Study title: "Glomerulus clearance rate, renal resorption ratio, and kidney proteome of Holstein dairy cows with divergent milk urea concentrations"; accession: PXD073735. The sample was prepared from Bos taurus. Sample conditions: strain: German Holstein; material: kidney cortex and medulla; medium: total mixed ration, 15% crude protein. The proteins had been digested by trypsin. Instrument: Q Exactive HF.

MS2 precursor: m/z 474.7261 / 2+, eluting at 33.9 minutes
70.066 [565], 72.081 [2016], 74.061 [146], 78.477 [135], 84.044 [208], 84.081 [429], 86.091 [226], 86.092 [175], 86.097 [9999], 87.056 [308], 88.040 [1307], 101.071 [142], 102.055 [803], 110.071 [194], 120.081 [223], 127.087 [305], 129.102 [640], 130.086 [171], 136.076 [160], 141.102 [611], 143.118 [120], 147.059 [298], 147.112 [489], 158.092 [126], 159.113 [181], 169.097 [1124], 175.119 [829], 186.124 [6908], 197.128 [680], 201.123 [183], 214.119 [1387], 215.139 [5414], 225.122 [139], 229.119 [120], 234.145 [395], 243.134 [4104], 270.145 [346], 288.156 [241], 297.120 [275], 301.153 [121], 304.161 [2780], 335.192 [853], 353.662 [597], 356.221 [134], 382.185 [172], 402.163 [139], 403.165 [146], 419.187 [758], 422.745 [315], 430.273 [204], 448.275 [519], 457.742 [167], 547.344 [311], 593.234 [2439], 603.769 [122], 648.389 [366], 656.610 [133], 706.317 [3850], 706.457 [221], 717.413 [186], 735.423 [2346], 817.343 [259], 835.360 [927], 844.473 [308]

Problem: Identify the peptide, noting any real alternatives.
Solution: LELC(+71.04)DER
ID confidence: confident

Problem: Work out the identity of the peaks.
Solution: 84.044 E-H2O immonium | 86.097 L/I immonium | 88.040 D immonium | 102.055 E immonium | 158.092 y1-NH3 | 175.119 y1 | 215.139 a2 | 225.122 b2-H2O | 243.134 b2 | 297.120 y4 2+ | 304.161 y2 | 353.662 y5 2+ | 356.221 b3 | 402.163 y3-NH3 | 403.165 internal LC(+71.04)D | 419.187 y3 | 593.234 y4 | 706.317 y5 | 817.343 y6-H2O | 835.360 y6

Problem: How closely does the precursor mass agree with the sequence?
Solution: -0.6 ppm, based on a calculated m/z of 474.7264.

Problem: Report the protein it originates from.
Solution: Cytochrome b-c1 complex subunit 6, mitochondrial (UQCRH, P00126), residues 50 to 56 (other genes whose proteins hold it: 1).